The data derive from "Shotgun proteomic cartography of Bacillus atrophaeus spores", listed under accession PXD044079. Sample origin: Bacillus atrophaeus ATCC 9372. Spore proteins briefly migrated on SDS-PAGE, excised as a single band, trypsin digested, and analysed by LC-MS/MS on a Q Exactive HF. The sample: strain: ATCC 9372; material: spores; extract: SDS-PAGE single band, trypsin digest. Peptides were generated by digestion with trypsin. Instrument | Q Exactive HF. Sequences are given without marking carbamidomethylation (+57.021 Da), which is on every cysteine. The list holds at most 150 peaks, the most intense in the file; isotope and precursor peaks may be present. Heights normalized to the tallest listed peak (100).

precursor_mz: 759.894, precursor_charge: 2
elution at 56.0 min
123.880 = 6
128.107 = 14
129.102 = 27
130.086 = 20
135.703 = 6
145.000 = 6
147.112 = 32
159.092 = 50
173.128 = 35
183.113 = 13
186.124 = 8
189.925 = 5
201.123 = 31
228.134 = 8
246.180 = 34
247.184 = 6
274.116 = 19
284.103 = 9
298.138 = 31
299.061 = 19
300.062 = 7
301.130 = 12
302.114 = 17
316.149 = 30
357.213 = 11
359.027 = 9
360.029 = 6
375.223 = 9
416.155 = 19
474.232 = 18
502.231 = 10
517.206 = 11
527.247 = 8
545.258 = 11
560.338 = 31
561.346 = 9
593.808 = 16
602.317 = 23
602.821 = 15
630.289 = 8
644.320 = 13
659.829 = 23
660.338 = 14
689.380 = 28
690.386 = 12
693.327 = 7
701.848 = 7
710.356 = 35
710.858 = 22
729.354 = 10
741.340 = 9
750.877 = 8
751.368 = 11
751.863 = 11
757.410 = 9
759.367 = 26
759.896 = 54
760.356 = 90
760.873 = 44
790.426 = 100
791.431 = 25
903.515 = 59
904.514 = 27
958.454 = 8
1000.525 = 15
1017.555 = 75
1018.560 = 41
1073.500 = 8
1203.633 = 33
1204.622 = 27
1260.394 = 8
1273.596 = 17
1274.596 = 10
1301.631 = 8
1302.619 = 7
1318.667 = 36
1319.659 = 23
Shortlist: {"VTDWNLTEGKEVK": "99%"}
PTMs: none
Molecular formula: C67H107N17O23
Calculated monoisotopic mass: 1517.7726 Da
Explained intensity: 70%
Cleavages seen: 11 of 12
Neutral mass: 1517.773 Da
Order taken from the database: G9-K10
Interpreted peaks: 129.10 is y1-18, 130.09 is y1-17, 147.11 is y1, 159.09 is immonium W, 173.13 is a2, 183.11 is b2-18, 186.12 is internal-GK, 201.12 is b2, 228.13 is internal-NL, 246.18 is y2, 247.18 is y2 13C, 274.12 is internal-DW-28, 298.14 is b3-18, 301.13 is internal-WN, 302.11 is internal-DW, 316.15 is b3, 357.21 is y3-18, 375.22 is y3, 416.16 is internal-DWN, 474.23 is a4, 502.23 is b4, 560.34 is y5, 561.35 is y5 13C, 593.81 is y10-17(2+), 602.32 is y10(2+), 602.82 is y10(2+) 13C, 659.83 is y11(2+), 689.38 is y6, 690.39 is y6 13C, 701.85 is y12-17(2+), 710.36 is y12(2+), 710.86 is y12(2+) 13C, 729.35 is b6, 790.43 is y7, 791.43 is y7 13C, 903.52 is y8, 904.51 is y8 13C, 1000.53 is y9-17, 1017.56 is y9, 1018.56 is y9 13C, 1203.63 is y10, 1273.60 is b11, 1274.60 is b11 13C, 1301.63 is y11-17, 1318.67 is y11, 1319.66 is y11 13C